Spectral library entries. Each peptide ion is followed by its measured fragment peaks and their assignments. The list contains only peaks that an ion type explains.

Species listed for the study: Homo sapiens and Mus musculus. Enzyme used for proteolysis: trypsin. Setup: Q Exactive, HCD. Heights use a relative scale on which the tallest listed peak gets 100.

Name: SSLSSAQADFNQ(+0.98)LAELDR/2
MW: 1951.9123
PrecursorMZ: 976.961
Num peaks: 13
175.119 94 y1
270.144 35 b3-H2O
357.178 15 b4-H2O
403.230 36 y3
532.274 32 y4
603.308 45 y5
845.434 59 y7
1106.548 40 y9
1221.569 80 y10
1292.613 100 y11
1403.649 30 b14-H2O
1420.665 64 y12
1491.706 37 y13
Conf.: 0.85
Could also be: SSLSSAQADFN(+0.98)QLAELDR (prob. 0.10)